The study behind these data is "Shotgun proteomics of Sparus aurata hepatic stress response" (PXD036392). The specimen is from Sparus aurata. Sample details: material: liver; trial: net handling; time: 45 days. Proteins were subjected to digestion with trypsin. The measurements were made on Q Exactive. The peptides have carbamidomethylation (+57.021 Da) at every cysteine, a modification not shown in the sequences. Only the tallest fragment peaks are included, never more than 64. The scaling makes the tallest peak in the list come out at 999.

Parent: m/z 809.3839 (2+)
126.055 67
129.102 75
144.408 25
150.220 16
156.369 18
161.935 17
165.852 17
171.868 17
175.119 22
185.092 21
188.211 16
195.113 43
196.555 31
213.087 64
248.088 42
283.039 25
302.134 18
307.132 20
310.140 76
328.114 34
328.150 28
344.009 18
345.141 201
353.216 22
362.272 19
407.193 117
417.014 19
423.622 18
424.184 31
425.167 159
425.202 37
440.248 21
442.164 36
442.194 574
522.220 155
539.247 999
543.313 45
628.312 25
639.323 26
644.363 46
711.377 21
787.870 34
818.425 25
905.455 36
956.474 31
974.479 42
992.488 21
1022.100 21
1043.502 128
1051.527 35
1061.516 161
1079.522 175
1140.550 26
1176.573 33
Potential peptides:
- KLETATSSSSSPPPDN (99%)
Mods: none
Elemental formula: C66H108N18O29
Cleavages seen: 9 of 15
Source protein: RING-type E3 ubiquitin transferase (SYVN1, A0A671YAF3)
Organism: Sparus aurata
Precursor neutral mass: 1616.753 Da
Identified fragments: 539.247 y5 | 442.194 y4 | 345.141 y3 | 1079.522 b11 | 1061.516 b11-H2O | 425.167 y4-NH3 | 522.220 y5-NH3 | 407.193 internal-PPPD | 310.140 internal-PPD | 213.087 internal-PD | 644.363 b6 | 543.313 b5 | 195.113 internal-PP | 974.479 b10-H2O | 248.088 y2 | 905.455 b9 | 1051.527 a11 | 328.114 y3-NH3 | 1176.573 b12 | 424.184 y4-H2O | 628.312 b13-H2O^2 | 818.425 b8 | 353.216 b3-H2O | 992.488 b10 | 185.092 internal-SP | 302.134 internal-ETA